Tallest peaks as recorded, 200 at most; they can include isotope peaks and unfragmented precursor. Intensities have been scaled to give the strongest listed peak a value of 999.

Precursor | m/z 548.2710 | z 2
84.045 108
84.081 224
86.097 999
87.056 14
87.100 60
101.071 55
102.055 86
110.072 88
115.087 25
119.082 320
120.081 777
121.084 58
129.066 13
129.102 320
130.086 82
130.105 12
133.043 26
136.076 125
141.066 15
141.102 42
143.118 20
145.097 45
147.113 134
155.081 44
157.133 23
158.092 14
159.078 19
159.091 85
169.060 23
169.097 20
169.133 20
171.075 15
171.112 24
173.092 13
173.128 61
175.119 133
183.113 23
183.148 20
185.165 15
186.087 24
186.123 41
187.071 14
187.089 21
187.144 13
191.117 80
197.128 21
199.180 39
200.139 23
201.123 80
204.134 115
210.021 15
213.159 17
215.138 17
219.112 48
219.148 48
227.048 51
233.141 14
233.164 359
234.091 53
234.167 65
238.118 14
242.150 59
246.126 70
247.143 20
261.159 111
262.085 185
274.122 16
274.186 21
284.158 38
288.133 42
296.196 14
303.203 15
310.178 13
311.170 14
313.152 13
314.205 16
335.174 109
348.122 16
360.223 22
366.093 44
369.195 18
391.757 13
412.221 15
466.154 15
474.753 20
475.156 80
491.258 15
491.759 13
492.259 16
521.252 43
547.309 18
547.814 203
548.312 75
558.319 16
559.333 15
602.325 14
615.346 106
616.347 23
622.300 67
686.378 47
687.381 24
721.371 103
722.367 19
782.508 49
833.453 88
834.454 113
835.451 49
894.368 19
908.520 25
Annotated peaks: 147.113 y(1) +K, 204.134 y(2) +G, 335.174 y(3) +M, 521.252 y(4) +W, 622.300 y(5) +T, 721.371 y(6) +V, 834.454 y(7) +I, 262.085 b(2) +TC(+57.02), 129.102 y(1)-H2O, 130.086 y(1)-NH3, 186.123 y(2)-H2O, 234.091 a(2), 296.196 internal-IVT-H2O, 314.205 internal-IVT, 84.081 imm(K-NH3), 86.097 imm(L/I), 133.043 imm(C(cam)), 159.091 imm(W), 87.100 imm(L/I)+i, 130.105 y(1)-H2O+i, 835.451 y(7)+i
Ranking: {"TC(+57.02)IVTWMGK": "99%"}
Molecular formula: C48H78N12O13S2
Precursor mass error: +2.0 ppm
From protein: fructose-bisphosphate aldolase (PANT1444_LOCUS10603, A0A7S0EM56)
Position in protein: 337-345
Residues whose order the peaks leave open: T1-C2

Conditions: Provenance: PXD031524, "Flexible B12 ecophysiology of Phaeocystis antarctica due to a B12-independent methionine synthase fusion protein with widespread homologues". Sample source (organism): Phaeocystis antarctica. The study examines how the Antarctic haptophyte Phaeocystis antarctica responds to a matrix of iron and vitamin B12 conditions, testing whether it requires B12. Cultures were analysed by label-free shotgun proteomics with proteogenomics, which detected a B12-independent methionine synthase fusion protein (MetE-fusion). The digestion used trypsin. MS/MS acquired on Q Exactive.